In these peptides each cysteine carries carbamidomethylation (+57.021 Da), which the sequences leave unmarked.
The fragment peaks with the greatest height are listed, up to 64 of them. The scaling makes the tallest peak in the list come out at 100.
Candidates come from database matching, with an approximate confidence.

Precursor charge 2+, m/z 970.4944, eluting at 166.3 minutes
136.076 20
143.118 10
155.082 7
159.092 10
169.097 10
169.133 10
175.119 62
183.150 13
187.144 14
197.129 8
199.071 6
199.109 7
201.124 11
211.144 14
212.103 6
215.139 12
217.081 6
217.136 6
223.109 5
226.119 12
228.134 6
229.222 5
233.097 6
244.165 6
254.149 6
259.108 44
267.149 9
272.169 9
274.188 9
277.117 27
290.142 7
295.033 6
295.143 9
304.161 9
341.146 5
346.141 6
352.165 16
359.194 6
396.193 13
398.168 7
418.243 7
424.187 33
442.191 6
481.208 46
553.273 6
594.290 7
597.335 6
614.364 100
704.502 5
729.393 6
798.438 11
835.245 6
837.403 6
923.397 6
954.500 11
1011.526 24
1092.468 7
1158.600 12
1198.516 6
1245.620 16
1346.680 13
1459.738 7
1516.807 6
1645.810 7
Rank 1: (ac)-SFFGLTSFGPQDPVKDR
ID confidence: probable
PTMs: acetylation on the N-terminus
Monoisotopic mass: 1938.9476 Da
Explained intensity: 69%
Cleavages seen: 13 of 16
Protein match: Uncharacterized protein (CHLRE_06g283100v5, A8J250)
Precursor neutral mass: 1938.974 Da
Residues the ladder does not order: S1-F2, P10-Q11, P13-V14
Ions assigned: y5 at 614.36, y1 at 175.12, b4 at 481.21, b2-18 at 259.11, b3 at 424.19, b2 at 277.12, y9 at 1011.53, y11 at 1245.62, int(FFG) at 352.17, int(LT-28) at 187.14, a3 at 396.19, y12 at 1346.68, int(LT) at 215.14, int(PQ) at 226.12, y10 at 1158.60, y8 at 954.50, int(PV-28) at 169.13, int(FF-28) at 267.15, int(FF) at 295.14, int(PV) at 197.13, y15-18 at 1645.81, y13 at 1459.74, int(GP) at 155.08, b5 at 594.29, int(GPQD) at 398.17, y2 at 290.14, y3 at 418.24, y6 at 729.39, y5-17 at 597.34, int(GLTS) at 359.19, int(PQD) at 341.15

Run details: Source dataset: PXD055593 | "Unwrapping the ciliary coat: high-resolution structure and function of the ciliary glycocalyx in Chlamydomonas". Sample origin: Chlamydomonas reinhardtii. Experimental condition: strain: M32; genotype: wild type; material: isolated cilia. The enzyme used for digestion was trypsin. Instrument used: Q Exactive HF. Fragmentation used: HCD.